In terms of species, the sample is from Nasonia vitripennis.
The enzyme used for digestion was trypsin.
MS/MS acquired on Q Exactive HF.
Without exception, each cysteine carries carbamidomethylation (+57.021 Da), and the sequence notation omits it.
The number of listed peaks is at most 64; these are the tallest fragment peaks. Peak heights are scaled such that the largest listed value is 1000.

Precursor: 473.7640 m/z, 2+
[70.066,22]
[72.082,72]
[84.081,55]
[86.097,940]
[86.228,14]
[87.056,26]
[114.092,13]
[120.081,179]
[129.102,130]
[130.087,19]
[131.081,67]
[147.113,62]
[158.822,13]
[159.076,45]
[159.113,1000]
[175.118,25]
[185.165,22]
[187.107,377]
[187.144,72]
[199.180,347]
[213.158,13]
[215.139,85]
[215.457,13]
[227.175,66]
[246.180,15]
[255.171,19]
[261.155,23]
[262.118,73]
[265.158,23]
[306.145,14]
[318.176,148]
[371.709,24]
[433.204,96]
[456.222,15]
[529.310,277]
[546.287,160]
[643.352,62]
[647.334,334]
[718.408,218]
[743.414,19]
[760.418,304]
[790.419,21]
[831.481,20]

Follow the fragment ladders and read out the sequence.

The precursor ion at m/z 473.7640 carries charge 2+, so its neutral mass is 945.513 Da.

From a start of water plus a proton (19.018), the y ions read from the C-terminal end:
y1 147.113: +128.095 = K
y2 261.155: +114.042 = N
y3 318.176: +57.021 = G
y4 433.204: +115.028 = D
y5 546.287: +113.083 = L/I
y6 647.334: +101.047 = T
y7 760.418: +113.084 = L/I
Remainder from the last y ion to MH+: 186.10 = a gap consistent with S + V

The steps fix <gap 186.10>LTLDGNK, where a mass stands for residues that they leave open. Read L as L or I.

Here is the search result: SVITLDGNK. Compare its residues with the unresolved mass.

Gap 186.10 -> SV (186.100)
Total: 945.513 Da calculated, 945.513 Da from the precursor.

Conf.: 99%
Labelled peaks: 72.082 [immonium V], 84.081 [immonium K-NH3], 86.097 [immonium L/I], 87.056 [immonium N], 129.102 [y1-H2O], 130.087 [y1-NH3], 147.113 [y1], 159.113 [a2], 185.165 [VI-CO internal], 187.107 [b2], 187.144 [IT-CO internal], 213.158 [VI internal], 215.139 [IT internal], 261.155 [y2], 318.176 [y3], 371.709 [y7-H2O++], 433.204 [y4], 546.287 [y5], 647.334 [y6], 760.418 [y7]